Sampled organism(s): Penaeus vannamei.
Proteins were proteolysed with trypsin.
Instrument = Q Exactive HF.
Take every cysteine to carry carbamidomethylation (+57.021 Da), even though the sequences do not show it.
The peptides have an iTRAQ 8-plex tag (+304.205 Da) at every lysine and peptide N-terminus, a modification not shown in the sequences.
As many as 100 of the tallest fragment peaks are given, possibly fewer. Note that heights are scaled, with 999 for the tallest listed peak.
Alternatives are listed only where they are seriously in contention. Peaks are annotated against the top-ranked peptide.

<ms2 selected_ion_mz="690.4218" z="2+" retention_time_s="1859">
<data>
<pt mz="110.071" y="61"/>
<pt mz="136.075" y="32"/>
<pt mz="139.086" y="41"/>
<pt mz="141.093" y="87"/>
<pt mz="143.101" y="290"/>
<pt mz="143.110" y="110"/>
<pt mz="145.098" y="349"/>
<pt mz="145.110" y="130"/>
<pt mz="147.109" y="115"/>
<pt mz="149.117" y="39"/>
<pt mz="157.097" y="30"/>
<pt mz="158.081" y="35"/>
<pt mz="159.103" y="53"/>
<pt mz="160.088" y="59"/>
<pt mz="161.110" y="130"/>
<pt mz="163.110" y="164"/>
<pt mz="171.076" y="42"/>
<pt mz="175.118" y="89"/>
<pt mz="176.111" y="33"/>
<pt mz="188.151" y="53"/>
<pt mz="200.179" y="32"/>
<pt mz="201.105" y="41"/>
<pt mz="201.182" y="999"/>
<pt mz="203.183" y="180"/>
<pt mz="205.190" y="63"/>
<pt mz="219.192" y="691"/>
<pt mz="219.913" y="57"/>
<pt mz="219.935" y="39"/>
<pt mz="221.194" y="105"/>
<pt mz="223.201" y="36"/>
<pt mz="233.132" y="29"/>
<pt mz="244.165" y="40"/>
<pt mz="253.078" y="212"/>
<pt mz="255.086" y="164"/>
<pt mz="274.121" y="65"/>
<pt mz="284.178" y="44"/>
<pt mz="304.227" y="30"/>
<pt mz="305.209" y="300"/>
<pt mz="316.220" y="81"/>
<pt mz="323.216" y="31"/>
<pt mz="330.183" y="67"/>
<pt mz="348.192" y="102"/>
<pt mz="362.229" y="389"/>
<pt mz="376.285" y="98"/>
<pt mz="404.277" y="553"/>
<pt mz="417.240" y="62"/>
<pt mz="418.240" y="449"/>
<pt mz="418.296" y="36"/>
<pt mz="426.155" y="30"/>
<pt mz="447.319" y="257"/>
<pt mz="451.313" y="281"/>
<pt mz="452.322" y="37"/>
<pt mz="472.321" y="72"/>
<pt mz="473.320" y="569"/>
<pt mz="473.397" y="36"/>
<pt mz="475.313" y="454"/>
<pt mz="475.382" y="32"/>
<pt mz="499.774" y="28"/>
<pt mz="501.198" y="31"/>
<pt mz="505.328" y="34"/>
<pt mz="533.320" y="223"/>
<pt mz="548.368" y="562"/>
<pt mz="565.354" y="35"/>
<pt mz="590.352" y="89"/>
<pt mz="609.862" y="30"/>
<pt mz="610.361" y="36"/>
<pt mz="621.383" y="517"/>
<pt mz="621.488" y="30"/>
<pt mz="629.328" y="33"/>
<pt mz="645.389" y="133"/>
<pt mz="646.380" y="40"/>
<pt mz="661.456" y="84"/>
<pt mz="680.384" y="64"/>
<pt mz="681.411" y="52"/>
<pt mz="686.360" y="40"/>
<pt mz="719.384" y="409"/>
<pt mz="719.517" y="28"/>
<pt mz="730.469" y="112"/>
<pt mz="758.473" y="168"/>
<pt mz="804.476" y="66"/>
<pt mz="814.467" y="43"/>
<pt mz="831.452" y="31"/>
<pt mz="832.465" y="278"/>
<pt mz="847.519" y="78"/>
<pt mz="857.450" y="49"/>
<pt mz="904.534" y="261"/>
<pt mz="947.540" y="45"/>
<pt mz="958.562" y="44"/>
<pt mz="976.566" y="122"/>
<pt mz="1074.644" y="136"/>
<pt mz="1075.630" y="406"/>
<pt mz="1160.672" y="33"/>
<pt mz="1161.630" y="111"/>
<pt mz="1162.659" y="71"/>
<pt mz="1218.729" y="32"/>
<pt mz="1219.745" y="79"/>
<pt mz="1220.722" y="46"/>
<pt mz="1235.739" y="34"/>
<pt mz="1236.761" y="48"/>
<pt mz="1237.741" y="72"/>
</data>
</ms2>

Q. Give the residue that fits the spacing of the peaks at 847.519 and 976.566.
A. The step is 129.047; glutamate (E) has residue mass 129.043 and matches it.

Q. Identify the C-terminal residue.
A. It is lysine (K).

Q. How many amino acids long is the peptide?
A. A total of 7 residues.

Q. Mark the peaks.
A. y1 (451.313), y2 (548.368), y3 (661.456), y5 (847.519), y6 (976.566), b1 (404.277), b2 (533.320), b3 (590.352), b4 (719.384), b5 (832.465), y6-H2O (958.562), b5-H2O (814.467), a1 (376.285), a2 (505.328), a5 (804.476), precursor-H2O++ (681.411), whole tag (305.209)

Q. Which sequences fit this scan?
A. VEGELPK (confident, 98%)

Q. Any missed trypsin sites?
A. No missed sites.

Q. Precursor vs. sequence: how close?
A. Calculated m/z 690.4213 implies an error of +0.7 ppm.